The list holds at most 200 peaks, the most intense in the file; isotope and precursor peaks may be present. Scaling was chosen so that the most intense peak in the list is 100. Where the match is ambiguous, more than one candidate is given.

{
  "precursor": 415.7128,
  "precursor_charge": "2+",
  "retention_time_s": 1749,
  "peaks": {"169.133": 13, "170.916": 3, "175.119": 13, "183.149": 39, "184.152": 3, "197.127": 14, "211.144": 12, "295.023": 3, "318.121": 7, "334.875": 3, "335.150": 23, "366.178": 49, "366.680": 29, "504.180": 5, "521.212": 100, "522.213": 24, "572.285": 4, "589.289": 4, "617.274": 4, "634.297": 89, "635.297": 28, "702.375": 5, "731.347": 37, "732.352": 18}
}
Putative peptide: VPLGEC(cam)R (99%)
PTMs: carbamidomethylation on C6
Formula: C34H59N11O11S
Mass error: -0.7 ppm
Matched intensity: 96%
Source protein: Probable aldehyde dehydrogenase (PA2378, Q9I1A1)
Species: Pseudomonas aeruginosa
Observed mass: 829.411 Da
Fragment matches: 521.21: y4, 634.30: y5, 366.18: y6^2, 183.15: PL-28 internal, 731.35: y6, 366.68: y6^2 iso1, 635.30: y5 iso1, 522.21: y4 iso1, 335.15: y2, 732.35: y6 iso1, 197.13: b2, 169.13: a2, 175.12: y1, 211.14: PL internal, 318.12: y2-17, 504.18: y4-17, 617.27: y5-17, 184.15: PL-28 internal iso1

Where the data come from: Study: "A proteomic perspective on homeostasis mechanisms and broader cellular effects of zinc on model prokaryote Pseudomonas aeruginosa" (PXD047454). Sample from Pseudomonas aeruginosa PAO1. Proteomic study of how zinc availability affects Pseudomonas aeruginosa, comparing cultures grown in M9 minimal medium with or without 14.2 µM added Zn2+. Strain MPAO1 and a cntM knockout unable to make the zinc-complexing metabolite pseudopaline were used, with biological triplicates analysed by both DDA and DIA. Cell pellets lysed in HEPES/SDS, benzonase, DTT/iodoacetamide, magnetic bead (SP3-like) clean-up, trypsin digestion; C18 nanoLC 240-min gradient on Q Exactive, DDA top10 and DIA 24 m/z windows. Experimental condition: material: cells; medium: M9 minimal medium; time: 16 h (mid-log phase). The proteins had been digested by trypsin. MS instrument: Q Exactive.